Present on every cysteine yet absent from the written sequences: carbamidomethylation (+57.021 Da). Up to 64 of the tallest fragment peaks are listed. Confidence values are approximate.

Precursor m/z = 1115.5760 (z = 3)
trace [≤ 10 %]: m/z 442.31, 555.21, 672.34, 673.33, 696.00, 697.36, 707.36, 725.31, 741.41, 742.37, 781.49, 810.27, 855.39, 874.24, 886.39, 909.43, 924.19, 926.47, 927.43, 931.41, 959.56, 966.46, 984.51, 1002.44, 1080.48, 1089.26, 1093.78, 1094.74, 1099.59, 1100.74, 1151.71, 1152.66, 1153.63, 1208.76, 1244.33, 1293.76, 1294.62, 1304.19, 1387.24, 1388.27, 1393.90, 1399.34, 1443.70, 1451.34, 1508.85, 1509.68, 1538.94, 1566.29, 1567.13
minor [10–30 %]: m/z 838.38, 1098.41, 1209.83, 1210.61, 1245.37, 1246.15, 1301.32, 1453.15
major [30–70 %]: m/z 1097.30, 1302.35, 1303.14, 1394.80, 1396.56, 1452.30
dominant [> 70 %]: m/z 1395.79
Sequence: VNDLLWNADSSVLAVWLEDLQR[+10.0083]EESSIPK[+8.0142], 90%
Mods: a heavy SILAC label on R22 and a heavy SILAC label on K29
Monoisotopic mass: 3343.7055 Da
Share of listed intensity explained: 44%
Backbone bonds with an ion: 11 of 28
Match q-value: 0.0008
Protein: Elongator complex protein 1 (ELP1, O95163)
Location: 289-317
Precursor neutral mass: 3343.706 Da
Annotation: 1395.79 = y24++, 1303.14 = y23++, 1452.30 = y25++, 1394.80 = b24-H2O++, 1245.37 = y22++, 838.38 = b7-NH3, 1152.66 = y20++, 1508.85 = y26++, 1566.29 = y27++, 555.21 = b5, 959.56 = y16++, 741.41 = b6, 909.43 = b8-NH3, 855.39 = b7, 926.47 = b8, 924.19 = y15++, 927.43 = b8 13C, 781.49 = y13++, 442.31 = b4

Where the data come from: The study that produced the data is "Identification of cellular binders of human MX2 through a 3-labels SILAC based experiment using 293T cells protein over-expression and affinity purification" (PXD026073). The sample analysed here came from Homo sapiens. Conditions of this sample: strain: 293T; material: cell lysate; extract: streptavidin affinity purification. Protease for the digest: trypsin. What were the spectra measured on? LTQ Orbitrap Velos. The fragment scans are low resolution (about ±0.5 m/z).